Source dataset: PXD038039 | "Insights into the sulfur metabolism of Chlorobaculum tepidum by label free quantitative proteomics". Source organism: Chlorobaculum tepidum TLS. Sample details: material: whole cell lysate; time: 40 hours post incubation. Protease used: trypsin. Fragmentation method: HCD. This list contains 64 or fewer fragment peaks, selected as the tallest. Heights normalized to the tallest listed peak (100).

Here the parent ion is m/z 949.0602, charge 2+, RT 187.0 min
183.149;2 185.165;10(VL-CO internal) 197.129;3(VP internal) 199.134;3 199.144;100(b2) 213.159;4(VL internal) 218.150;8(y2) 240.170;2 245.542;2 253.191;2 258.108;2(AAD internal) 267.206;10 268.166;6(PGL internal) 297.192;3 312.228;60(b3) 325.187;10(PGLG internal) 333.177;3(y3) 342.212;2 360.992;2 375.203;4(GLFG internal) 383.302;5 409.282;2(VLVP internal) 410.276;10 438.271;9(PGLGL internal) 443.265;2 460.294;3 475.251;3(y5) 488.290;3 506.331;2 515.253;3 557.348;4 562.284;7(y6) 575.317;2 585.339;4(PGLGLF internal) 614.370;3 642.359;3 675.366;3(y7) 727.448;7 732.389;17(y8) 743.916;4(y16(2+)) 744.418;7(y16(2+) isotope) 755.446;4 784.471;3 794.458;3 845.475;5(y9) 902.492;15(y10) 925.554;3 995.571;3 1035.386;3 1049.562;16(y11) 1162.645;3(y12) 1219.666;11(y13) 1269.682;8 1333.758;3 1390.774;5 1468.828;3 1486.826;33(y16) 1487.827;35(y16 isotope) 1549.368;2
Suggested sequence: VVLVPGLGLFGLGLSAADAK
Posterior probability: 0.99
Next best: none
Modified residues: none; Cleavages seen: 14 of 19; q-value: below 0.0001; Source protein: Oxidoreductase, short-chain dehydrogenase/reductase family (CT1774, Q8KBL2); Location: 372-391; Order not fixed by the main ion series: P5-L7, A19-K20